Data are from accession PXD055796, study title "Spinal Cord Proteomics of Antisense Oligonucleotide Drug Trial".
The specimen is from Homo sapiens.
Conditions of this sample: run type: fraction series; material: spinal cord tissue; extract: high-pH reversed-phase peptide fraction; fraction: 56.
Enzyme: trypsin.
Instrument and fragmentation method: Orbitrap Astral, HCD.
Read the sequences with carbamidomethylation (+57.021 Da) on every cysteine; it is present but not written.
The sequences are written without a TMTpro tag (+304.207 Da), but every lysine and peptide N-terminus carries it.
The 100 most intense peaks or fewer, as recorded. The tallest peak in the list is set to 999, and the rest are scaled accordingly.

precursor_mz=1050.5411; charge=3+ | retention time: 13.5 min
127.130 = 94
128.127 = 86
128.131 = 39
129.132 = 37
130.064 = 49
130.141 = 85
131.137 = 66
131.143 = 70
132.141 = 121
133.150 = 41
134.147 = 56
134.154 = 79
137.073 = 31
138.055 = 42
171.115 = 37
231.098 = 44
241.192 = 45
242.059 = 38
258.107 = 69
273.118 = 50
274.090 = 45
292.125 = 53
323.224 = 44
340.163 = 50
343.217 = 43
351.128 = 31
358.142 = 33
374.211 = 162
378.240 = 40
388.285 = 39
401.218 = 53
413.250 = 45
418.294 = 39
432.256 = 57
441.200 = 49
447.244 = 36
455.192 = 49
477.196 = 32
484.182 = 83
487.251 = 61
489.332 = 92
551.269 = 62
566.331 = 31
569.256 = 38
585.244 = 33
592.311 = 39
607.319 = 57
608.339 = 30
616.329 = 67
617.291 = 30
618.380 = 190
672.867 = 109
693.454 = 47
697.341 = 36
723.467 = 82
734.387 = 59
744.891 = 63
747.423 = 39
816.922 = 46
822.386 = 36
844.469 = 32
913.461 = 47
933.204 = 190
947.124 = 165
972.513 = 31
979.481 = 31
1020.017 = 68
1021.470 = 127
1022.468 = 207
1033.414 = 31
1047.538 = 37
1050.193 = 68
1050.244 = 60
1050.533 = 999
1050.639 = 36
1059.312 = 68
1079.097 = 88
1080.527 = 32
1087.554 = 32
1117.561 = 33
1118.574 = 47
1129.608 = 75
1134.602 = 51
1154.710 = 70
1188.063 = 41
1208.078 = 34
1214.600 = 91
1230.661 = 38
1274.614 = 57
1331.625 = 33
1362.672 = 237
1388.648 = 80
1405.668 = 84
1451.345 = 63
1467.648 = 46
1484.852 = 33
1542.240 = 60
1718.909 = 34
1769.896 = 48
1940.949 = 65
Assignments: y7 = 822.386, y9 +AQ = 1021.470, y13 = 1405.668, b2 +AL = 489.332, b3 +E = 618.380, b4 +E = 747.423, b7 +QNE = 1118.574, y11-NH3 = 1274.614, y12-NH3 = 1331.625, y13-NH3 = 1388.648, b6-NH3 = 972.513, b8-NH3 = 1214.600, tag reporter = 127.130, tag reporter = 128.127, tag reporter = 128.131, tag reporter = 129.132, tag reporter = 130.141, tag reporter = 131.137, tag reporter = 131.143, tag reporter = 132.141, tag reporter = 133.150, tag reporter = 134.147, tag reporter = 134.154
Rank 1: ALEEQNELLSAELGGLR[Deamidated]AQSADTSWR (fairly high, 85%) / another sequence or form (very low, 15%)
Modified residues: citrullination on R17 | Theoretical neutral mass: 3148.5961 Da | Intensity explained: 24% | Organism: Homo sapiens | Observed mass: 3148.601 Da | Residues whose order the peaks leave open: A1-L2, Q5-E7, L8-L13, G14-R17, A18-Q19, S20-R26